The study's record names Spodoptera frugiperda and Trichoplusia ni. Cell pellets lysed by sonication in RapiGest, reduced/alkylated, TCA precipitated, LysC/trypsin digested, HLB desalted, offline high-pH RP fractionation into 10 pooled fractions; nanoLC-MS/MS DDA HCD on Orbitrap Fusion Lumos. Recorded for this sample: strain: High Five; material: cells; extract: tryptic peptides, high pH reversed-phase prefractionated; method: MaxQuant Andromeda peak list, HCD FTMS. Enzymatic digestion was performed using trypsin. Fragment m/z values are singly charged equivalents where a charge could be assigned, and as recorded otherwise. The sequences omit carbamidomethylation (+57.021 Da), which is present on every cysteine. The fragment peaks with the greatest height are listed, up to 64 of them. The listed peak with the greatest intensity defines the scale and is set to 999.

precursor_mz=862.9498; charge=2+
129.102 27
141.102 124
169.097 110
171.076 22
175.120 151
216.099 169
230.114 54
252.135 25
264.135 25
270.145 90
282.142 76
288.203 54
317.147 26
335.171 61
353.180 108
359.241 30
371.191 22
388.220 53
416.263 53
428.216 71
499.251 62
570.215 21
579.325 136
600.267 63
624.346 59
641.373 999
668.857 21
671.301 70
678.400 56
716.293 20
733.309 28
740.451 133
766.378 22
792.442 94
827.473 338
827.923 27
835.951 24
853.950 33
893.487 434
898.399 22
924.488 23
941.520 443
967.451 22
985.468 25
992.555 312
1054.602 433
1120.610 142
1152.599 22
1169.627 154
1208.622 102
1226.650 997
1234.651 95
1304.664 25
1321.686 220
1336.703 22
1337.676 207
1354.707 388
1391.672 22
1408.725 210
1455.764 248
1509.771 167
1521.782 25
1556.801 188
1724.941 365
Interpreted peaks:
| m/z | ion |
|---|---|
| 641.373 | y6 |
| 1226.650 | y12 |
| 941.520 | y9 |
| 1054.602 | y10 |
| 1354.707 | y13 |
| 827.473 | y8 |
| 1455.764 | y14 |
| 1337.676 | y13-NH3 |
| 1556.801 | y15 |
| 1169.627 | y11 |
| 175.120 | y1 |
| 141.102 | a2 |
| 169.097 | b2 |
| 353.180 | b4-H2O |
| 270.145 | b3 |
| 428.216 | internal-PTTQ |
| 671.301 | b7 |
| 600.267 | internal-PTTQGD |
| 499.251 | b5 |
| 624.346 | y6-NH3 |
| 288.203 | y2 |
| 230.114 | internal-TQ |
| 853.950 | p-H2O^2+ |
| 359.241 | y3 |
| 985.468 | b10 |
| 252.135 | b3-H2O |
| 924.488 | y9-NH3 |
| 371.191 | b4 |
| 766.378 | b8-H2O |
| 1152.599 | y11-NH3 |
| 967.451 | b10-H2O |
| 1336.703 | y13-H2O |
| 668.857 | y13-H2O^2+ |
Ranking:
1. APTTQGDLNSVPNAAIR (99%)
Molecular formula: C72H121N23O26
Monoisotopic mass: 1723.8853 Da
Precursor mass error: -0.2 ppm
Share of listed intensity explained: 64%
Backbone bonds with an ion: 13 of 16
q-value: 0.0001
Protein's organism: Trichoplusia ni
Neutral mass: 1723.885 Da
Residues whose order the peaks leave open: A1-P2, P12-A14